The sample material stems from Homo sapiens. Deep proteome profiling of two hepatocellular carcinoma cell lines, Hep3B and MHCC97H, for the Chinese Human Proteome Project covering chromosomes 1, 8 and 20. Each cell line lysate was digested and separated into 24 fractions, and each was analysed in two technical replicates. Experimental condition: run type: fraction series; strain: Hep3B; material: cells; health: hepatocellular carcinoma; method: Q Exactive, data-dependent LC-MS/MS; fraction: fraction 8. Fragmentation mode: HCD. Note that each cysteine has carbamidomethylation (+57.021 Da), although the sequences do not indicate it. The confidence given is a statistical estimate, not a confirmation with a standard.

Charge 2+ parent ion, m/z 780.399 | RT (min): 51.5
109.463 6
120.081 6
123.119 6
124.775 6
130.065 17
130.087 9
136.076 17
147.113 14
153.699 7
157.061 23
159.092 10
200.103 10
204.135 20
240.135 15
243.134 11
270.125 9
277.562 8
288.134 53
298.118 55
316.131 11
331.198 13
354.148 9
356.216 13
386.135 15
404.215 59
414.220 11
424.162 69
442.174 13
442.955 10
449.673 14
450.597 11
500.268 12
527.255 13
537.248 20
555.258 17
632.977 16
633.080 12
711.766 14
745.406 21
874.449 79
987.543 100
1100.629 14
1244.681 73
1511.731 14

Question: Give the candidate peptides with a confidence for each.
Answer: EWGSLLEELVAEGK - very strong, 99%

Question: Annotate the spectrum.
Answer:
| m/z | ion |
|---|---|
| 130.09 | y(1)-NH3 |
| 147.11 | y(1) |
| 159.09 | imm. W |
| 204.14 | y(2) |
| 243.13 | int. LE |
| 288.13 | a(2) |
| 298.12 | b(2)-H2O |
| 316.13 | b(2) |
| 404.22 | y(4) |
| 442.17 | b(4)-H2O |
| 555.26 | b(5)-H2O |
| 745.41 | y(7) |
| 874.45 | y(8) |
| 987.54 | y(9) |
| 1100.63 | y(10) |
| 1244.68 | y(12) |

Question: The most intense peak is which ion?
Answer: The signal at m/z 987.543 corresponds to y(9), namely the last 9 residues (LEELVAEGK), charge 1+.

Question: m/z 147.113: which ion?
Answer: Peak at m/z 147.113, assigned y(1): the last residue (K), charge 1+.

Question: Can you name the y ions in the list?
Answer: y1, y2, y4, y7, y8, y9, y10 and y12.